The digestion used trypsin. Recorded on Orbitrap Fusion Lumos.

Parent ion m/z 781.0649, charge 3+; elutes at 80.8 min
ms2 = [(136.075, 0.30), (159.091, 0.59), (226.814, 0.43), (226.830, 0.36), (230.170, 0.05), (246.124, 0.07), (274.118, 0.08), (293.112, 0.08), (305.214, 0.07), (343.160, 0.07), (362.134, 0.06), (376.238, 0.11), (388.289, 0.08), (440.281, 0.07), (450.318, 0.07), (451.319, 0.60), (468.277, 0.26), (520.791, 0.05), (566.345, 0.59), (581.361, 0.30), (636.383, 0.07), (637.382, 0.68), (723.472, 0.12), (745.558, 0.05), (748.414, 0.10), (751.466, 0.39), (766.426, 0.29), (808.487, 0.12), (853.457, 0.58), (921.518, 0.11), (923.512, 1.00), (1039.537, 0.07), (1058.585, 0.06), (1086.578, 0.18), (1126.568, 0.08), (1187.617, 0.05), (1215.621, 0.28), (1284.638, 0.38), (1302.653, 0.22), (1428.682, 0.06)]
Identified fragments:
  451.32 y1 +K(tmtpro)
  566.35 y2 +D
  637.38 y3 +A
  766.43 y4 +E
  853.46 y5 +S
  1039.54 y6 +W
  1126.57 y7 +S
  468.28 b1 +(tmtpro)-Y
  581.36 b2 +L
  751.47 b4 +GI
  808.49 b5 +G
  923.51 b6 +D
  1086.58 b7 +Y
  1215.62 b8 +E
  1302.65 b9 +S
  748.41 y4-H2O
  1284.64 b9-H2O
  440.28 a1
  723.47 a4
  1058.59 a7
  1187.62 a8
  246.12 internal SW-CO
  274.12 internal SW
  293.11 internal YE
  343.16 internal GIGD
  136.08 immonium Y
  159.09 immonium W
  305.21 whole tag
Hits: {"(tmtpro)-YLGIGDYESWSEADK(tmtpro)": "firm, 99%"}
Chemical formula: C94[13C]14H159N19[15N]4O34
Calculated monoisotopic mass: 2340.1771 Da
Explained intensity: 84%
Bond coverage: 13 of 14
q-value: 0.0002
Precursor neutral mass: 2340.173 Da
Order not fixed by the main ion series: G3-I4